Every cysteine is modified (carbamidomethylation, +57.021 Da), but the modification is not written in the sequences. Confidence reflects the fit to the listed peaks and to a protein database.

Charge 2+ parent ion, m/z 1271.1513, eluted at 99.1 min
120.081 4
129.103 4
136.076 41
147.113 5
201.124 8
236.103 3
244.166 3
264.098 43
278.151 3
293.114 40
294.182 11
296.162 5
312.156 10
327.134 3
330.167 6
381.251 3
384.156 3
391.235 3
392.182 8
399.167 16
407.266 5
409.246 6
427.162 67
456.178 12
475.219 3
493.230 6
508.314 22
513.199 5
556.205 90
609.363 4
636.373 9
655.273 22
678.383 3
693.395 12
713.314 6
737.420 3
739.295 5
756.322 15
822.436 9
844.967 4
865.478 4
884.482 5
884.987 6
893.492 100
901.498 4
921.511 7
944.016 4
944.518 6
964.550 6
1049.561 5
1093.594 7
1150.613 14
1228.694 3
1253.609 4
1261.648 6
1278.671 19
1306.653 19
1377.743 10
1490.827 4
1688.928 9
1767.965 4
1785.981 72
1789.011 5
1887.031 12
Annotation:
| m/z | ion |
|---|---|
| 147.113 | y1 |
| 294.182 | y2 |
| 407.266 | y3 |
| 508.314 | y4 |
| 636.373 | y6 |
| 693.395 | y7 |
| 822.436 | y8 |
| 921.511 | y9 |
| 1049.561 | y10 |
| 1150.613 | y11 |
| 1278.671 | y12 |
| 1377.743 | y13 |
| 1490.827 | y14 |
| 1688.928 | y16 |
| 844.967 | y16^2 |
| 1785.981 | y17 |
| 893.492 | y17^2 |
| 1887.031 | y18 |
| 944.016 | y18^2 |
| 264.098 | b2 |
| 427.162 | b3 |
| 556.205 | b4 |
| 655.273 | b5 |
| 756.322 | b6 |
| 129.103 | y1-H2O |
| 1261.648 | y12-NH3 |
| 1767.965 | y17-H2O |
| 884.482 | y17-H2O^2 |
| 884.987 | y17-NH3^2 |
| 236.103 | a2 |
| 399.167 | a3 |
| 201.124 | internal VT |
| 278.151 | internal TPP-H2O |
| 293.114 | internal YE |
| 296.162 | internal TPP |
| 312.156 | internal EVT-H2O |
| 327.134 | internal YY |
| 330.167 | internal EVT |
| 392.182 | internal YEV |
| 409.246 | internal PPTL |
| 456.178 | internal YYE |
| 493.230 | internal YEVT |
| 120.081 | imm. F |
| 136.076 | imm. Y |
| 944.518 | y18^2 13C |
Peptide: [Carbamyl]-GYYEVTPPTLVQTQVEGGATLFK (confidence 0.99)
PTMs: carbamylation on the N-terminus | Molecular formula: C116H177N27O37 | Theoretical neutral mass: 2540.2799 Da | Source protein: Asparagine--tRNA ligase, cytoplasmic (NARS1, O43776) | Organism: Homo sapiens

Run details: Derived from Homo sapiens. Conditions of this sample: material: bladder tissue; method: LC-MS/MS, Q Exactive HF. For digestion, trypsin was used. The method of fragmentation was HCD.